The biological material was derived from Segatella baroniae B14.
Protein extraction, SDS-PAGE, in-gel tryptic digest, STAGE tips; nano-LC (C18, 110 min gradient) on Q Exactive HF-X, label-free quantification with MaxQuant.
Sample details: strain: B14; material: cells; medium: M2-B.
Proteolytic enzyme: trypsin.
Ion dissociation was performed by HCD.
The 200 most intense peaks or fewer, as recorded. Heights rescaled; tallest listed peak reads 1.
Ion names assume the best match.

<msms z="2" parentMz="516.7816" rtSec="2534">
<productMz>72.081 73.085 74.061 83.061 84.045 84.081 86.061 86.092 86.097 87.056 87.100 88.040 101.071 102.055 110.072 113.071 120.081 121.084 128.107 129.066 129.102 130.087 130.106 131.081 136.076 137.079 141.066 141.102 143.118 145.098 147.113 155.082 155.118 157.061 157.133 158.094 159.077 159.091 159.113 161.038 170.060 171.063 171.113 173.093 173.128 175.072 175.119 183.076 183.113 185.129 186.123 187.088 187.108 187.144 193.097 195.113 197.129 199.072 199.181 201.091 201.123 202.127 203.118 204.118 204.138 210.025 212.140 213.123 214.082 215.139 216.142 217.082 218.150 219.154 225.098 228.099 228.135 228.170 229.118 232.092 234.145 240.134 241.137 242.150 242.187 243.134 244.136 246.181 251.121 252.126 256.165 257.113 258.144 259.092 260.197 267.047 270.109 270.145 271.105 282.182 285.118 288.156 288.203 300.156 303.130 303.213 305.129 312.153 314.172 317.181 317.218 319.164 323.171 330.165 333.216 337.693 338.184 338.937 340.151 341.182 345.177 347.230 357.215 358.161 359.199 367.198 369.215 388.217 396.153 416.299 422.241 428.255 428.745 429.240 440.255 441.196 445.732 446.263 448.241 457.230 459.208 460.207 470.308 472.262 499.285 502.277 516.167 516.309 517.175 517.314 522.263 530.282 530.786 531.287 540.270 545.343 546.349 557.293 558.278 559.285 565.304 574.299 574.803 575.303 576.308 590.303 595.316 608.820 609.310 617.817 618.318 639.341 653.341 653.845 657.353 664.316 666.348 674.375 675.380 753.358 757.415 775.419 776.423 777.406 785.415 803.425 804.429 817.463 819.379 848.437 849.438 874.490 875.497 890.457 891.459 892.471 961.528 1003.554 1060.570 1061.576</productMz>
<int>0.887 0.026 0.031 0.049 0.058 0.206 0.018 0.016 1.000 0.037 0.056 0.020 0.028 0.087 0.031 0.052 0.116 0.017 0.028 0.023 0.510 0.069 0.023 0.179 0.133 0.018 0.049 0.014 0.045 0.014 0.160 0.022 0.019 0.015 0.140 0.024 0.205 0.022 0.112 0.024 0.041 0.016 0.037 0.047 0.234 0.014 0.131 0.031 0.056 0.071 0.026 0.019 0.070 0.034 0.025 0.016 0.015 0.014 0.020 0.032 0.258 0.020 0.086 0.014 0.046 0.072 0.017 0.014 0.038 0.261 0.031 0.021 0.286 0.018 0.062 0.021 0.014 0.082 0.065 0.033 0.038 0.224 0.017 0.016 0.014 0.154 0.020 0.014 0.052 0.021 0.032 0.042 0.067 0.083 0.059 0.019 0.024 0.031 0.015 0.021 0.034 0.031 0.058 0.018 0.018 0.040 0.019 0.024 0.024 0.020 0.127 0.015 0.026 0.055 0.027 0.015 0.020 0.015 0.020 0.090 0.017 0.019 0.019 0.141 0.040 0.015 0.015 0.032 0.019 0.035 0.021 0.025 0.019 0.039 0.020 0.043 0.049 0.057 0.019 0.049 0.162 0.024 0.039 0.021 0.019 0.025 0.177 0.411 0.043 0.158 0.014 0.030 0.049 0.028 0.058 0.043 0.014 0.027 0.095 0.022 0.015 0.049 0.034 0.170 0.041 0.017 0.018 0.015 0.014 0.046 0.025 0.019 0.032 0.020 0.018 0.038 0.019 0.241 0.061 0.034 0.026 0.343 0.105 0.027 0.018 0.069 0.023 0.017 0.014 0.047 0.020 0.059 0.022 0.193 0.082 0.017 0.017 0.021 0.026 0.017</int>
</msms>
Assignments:
72.081  V immonium
73.085  V immonium iso1
74.061  T immonium
84.045  E-H2O immonium
84.081  K-NH3 immonium
102.055  E immonium
131.081  a2
141.066  b2-H2O
159.077  b2
201.123  y2-NH3
202.127  y2-NH3 iso1
218.150  y2
219.154  y2 iso1
240.134  b3-H2O
241.137  b3-H2O iso1
258.144  b3
288.156  y5²⁺
317.218  y3
330.165  internal TVE
337.693  y6²⁺
340.151  internal VEE-H2O
341.182  b4-H2O
357.215  internal EVK
358.161  internal VEE
359.199  b4
388.217  y7²⁺
428.255  y4-H2O
428.745  y8-H2O²⁺
429.240  y4-NH3
440.255  b5-H2O
446.263  y4
457.230  internal VEEV
459.208  internal TVEE
460.207  internal TVEE iso1
472.262  b9²⁺
557.293  y5-H2O
558.278  y5-NH3
559.285  y5-NH3 iso1
575.303  y5
576.308  y5 iso1
657.353  y6-NH3
674.375  y6
675.380  y6 iso1
757.415  y7-H2O
775.419  y7
776.423  y7 iso1
874.490  y8
875.497  y8 iso1
961.528  y9
Likeliest peptide: ASVTVEEVKA
P(correct): 99%
Not ruled out: n/a
PTMs: none
Calculated monoisotopic mass: 1031.5499 Da
Precursor mass error: -1.2 ppm
Bonds covered: 9 of 9
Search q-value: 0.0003
From protein: Multifunctional fusion protein (secD, D8DT26)
Taxon: Segatella baroniae
Precursor neutral mass: 1031.549 Da
Residues whose order the peaks leave open: none
Further peaks fit a co-eluting peptide: IEASSGLSEEEIKR, 3+, precursor 516.60. Ions: y1 175.119, b2 243.134, y2 303.213, b3 314.172, y3 416.299, y4 545.343, y6 803.425, y7 890.457, y9 1060.570